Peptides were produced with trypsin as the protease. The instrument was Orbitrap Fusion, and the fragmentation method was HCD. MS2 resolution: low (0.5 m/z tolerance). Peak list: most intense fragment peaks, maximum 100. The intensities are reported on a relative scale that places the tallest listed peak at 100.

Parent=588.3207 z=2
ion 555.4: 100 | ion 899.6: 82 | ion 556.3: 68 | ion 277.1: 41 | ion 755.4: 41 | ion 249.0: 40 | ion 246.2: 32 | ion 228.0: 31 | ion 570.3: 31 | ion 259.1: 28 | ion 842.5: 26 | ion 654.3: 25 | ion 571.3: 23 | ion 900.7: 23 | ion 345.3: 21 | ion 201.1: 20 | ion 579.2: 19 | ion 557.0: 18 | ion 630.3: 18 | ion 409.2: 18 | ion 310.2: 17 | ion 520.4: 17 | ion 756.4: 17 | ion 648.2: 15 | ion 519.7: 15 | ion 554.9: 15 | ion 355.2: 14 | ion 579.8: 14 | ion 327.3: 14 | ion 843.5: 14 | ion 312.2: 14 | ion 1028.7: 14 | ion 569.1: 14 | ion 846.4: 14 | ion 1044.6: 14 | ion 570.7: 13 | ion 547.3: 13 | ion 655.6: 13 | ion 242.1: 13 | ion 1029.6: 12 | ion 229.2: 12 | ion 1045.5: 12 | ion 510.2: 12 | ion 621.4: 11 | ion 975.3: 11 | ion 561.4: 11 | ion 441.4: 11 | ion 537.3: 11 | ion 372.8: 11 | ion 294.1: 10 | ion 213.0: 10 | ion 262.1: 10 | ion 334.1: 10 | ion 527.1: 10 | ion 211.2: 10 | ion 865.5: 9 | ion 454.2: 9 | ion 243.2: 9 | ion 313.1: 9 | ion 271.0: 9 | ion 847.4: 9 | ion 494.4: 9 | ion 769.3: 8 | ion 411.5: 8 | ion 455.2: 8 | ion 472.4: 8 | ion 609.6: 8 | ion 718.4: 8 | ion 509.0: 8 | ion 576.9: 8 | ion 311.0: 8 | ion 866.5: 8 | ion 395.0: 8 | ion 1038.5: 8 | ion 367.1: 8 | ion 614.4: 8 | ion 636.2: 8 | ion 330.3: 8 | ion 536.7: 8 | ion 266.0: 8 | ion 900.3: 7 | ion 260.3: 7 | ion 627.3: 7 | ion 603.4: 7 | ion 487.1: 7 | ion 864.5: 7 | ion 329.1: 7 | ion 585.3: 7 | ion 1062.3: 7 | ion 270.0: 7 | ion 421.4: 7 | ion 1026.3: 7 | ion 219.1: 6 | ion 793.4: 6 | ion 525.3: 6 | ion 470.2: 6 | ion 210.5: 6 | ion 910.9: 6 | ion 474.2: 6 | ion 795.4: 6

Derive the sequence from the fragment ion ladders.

The uncharged mass of the precursor at m/z 588.3207 (2+) is 1174.627 Da.

The y-ion series, read from the C-terminus, with a start of 19.018 (water plus a proton):
y2 246.2: +227.2 = a gap consistent with A + R, or K/Q + V, or L/I + N
y3 345.3: +99.1 = V
y5 555.4: +210.1 = a gap consistent with L/I + P
y6 654.3: +98.9 = V
y7 755.4: +101.1 = T
y8 842.5: +87.1 = S
y9 899.6: +57.1 = G
y10 1028.7: +129.1 = E
Last y ion to whole peptide (MH+): 146.9 = tentatively F, or M(+15.99)

The b-ion series, read from the N-terminus, with a start of 1.007 (one proton):
b2 277.1: +276.1 = a gap consistent with E + F, or E + M(+15.99), or L/I + Y
b3 334.1: +57.0 = G
b(n) 718.4: +384.3 = an open gap

Across the two ladders, b 718.4 to the complement of y 555.4: 97.2 = P
Across the two ladders, b 718.4 to the complement of y 345.3: 112.9 = L/I

The steps fix (146.9 Da)EGSTVPLV(227.2 Da), where a mass stands for residues that they leave open. Leu and Ile weigh the same, so both are written L.

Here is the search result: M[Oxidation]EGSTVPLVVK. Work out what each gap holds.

- M[Oxidation]: calculated 147.035, observed 146.9
- VK: calculated 227.163, observed 227.2
Total: 1174.627 Da calculated, 1174.627 Da from the precursor.

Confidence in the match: secure, 99%
Fragment ions:
555.4 → y5
899.6 → y9
277.1 → b2
755.4 → y7
249.0 → a2
246.2 → y2
259.1 → b2-H2O
842.5 → y8
654.3 → y6
345.3 → y3
579.2 → prec-H2O++
756.4 → y7 13C
843.5 → y8 13C
1028.7 → y10
334.1 → b3
718.4 → b7